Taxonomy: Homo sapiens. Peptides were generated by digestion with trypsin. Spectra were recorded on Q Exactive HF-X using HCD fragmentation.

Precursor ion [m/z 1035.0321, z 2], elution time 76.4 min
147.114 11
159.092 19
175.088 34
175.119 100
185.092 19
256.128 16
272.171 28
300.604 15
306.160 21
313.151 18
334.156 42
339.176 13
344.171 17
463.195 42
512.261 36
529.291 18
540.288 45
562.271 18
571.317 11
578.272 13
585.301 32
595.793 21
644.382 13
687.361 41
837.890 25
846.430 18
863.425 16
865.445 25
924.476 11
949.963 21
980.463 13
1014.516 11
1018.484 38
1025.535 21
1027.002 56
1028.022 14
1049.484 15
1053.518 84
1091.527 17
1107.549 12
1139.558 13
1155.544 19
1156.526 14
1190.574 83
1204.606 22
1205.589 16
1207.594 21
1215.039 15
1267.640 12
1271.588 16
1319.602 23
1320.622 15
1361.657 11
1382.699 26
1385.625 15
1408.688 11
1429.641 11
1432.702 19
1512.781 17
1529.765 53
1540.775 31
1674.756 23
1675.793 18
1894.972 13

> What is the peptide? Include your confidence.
{"[+42.0106]-AAAGARPVELGFAESAPAWR": 0.99}

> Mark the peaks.
159.092: imm. W
175.119: y1
185.092: b2
256.128: b3
313.151: b4
344.171: y2-NH3
512.261: y4-NH3
529.291: y4
540.288: b6
687.361: y6
846.430: b18-NH3++
865.445: b9
1091.527: y10
1204.606: y11
1382.699: b14
1432.702: y13
1512.781: a16
1529.765: y14
1540.775: b16
1894.972: b19
Probably mixed in: GRELEPELEPGPGPGSALEPGEEFEIVDR [z=3] - b5 585.301, b8 924.476, b9 1053.518, y10 1190.574, b11 1207.594, y11 1319.602